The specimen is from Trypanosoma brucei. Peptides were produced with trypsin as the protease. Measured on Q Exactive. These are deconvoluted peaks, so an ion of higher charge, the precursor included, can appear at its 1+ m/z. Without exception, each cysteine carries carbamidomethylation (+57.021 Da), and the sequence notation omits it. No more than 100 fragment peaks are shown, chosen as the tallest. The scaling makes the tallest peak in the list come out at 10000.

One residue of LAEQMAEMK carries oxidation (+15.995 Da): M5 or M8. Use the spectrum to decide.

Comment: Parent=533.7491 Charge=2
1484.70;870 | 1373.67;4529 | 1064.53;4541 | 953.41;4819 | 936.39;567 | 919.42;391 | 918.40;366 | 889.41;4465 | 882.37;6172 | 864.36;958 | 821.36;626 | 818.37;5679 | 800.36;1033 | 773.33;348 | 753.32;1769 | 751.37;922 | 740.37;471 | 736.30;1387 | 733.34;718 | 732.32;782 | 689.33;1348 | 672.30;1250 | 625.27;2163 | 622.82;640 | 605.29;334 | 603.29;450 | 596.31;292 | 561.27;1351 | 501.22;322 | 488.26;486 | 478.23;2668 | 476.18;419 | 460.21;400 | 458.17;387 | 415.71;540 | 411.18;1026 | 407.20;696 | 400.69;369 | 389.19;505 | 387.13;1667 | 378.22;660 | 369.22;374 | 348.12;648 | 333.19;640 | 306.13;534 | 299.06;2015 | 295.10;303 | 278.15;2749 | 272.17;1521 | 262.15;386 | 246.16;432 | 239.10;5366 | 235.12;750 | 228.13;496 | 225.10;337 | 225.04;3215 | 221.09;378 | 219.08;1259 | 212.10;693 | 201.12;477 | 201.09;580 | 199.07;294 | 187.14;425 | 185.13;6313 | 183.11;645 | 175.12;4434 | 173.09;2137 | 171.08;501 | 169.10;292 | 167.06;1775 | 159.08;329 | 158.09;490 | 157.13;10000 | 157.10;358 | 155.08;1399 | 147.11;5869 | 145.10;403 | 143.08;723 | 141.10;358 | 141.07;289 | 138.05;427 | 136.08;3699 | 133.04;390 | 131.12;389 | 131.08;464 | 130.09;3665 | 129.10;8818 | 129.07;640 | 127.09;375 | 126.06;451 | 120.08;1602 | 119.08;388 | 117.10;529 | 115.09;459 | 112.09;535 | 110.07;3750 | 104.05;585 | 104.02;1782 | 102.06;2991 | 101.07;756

Putting the modification on M5 matches y2 at 278.15, y3 at 407.20 and y4 at 478.23; putting it on M8 does not. Site assignment: M5 (LAEQM(+15.99)AEMK).

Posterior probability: 99%
Fragment ions:
- imm Q, 101.07
- imm E, 102.06
- imm M, 104.05
- y1-H2O, 129.10
- y1-NH3, 130.09
- y1, 147.11
- a2, 157.13
- b2, 185.13
- y2, 278.15
- int. M(+15.99)AE, 348.12
- y3-H2O, 389.19
- y3, 407.20
- int. AEQM(+15.99), 476.18
- y4, 478.23
- y5-CH4SO, 561.27
- b6-CH4SO, 596.31
- y5, 625.27
- y6-CH4SO, 689.33
- y6-NH3, 736.30
- y6, 753.32
- y7-CH4SO, 818.37
- y7-H2O, 864.36
- y7, 882.37
- y8-CH4SO, 889.41
- y8-NH3, 936.39
- y8, 953.41